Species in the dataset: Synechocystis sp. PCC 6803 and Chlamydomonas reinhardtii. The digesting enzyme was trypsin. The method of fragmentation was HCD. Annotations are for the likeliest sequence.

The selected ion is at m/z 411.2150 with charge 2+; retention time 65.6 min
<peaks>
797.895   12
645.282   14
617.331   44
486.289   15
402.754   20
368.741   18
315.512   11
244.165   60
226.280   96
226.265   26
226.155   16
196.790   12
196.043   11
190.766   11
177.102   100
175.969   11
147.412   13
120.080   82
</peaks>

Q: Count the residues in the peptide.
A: A total of 7 residues.

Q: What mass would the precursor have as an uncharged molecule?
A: Evaluating 2 × (m/z − 1.00728) gives 820.415 Da.

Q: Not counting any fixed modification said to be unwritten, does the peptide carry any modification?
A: No.

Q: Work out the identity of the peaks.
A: y2 +PK = 244.17; y4 +EL = 486.29; y5 +M = 617.33; y2-H2O = 226.16; a2 = 177.10; imm(F) = 120.08

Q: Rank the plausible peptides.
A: GFMELPK [95%]

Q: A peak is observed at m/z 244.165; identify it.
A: m/z 244.165 represents y2, namely the last 2 residues (PK), charge 1+.

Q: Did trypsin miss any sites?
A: No site was missed.

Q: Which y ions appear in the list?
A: y2, y4 and y5.